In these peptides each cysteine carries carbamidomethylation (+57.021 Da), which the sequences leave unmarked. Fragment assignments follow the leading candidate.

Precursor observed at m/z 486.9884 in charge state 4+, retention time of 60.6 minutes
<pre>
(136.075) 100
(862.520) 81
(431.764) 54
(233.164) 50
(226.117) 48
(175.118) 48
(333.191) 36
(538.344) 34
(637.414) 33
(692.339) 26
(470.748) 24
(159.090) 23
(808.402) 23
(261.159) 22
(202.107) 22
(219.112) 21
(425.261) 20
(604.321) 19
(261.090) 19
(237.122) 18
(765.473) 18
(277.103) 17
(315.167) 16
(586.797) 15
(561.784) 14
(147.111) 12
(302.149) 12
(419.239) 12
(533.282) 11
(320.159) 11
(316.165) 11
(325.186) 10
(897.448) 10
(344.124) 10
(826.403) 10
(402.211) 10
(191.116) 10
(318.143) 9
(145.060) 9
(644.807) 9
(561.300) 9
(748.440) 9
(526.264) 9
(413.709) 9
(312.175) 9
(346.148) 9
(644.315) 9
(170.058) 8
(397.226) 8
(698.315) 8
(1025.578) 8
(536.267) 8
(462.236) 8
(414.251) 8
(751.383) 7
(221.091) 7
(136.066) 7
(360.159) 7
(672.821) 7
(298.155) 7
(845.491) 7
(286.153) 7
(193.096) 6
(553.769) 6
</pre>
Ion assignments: 147.11 y_1, 333.19 y_2, 561.30 y_4, 692.34 y_5, 826.40 b_7, 413.71 b_7(2+), 462.24 b_8(2+), 526.26 b_9(2+), 561.78 b_10(2+), 316.17 y_2-17, 414.25 y_3-18, 808.40 b_7-18, 159.09 imm W
Possible peptides: {"KPEKPMDPQAMMEVWK": "secure"}
Modifications: none
Molecular formula: C86H137N21O24S3
Theoretical neutral mass: 1943.9307 Da
Precursor mass error: -3.2 ppm
Share of listed intensity explained: 17%
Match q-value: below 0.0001
Organism: Nitrospira moscoviensis
Observed mass: 1943.924 Da
Residues the ladder does not order: K1-D7, E13-V14
Probably mixed in: IFATYPQVILHR, 3+, precursor 486.61. Ions: 175.12 y_1, 261.16 b_2, 312.18 y_2, 425.26 y_3, 538.34 y_4, 637.41 y_5, 765.47 y_6, 862.52 y_7, 1025.58 y_8

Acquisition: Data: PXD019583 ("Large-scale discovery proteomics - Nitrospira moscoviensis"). Sample: Nitrospira moscoviensis. Recorded for this sample: run type: fraction series; strain: M-1; genome: NZ_CP011801.1; material: cells; medium: NOB mineral salts medium with nitrite; setting: membrane bioreactor, steady state; extract: soluble protein fraction, high pH reversed-phase fractionated; fraction: high pH fraction 8. The peptides result from digestion with trypsin. What were the spectra measured on? Q Exactive.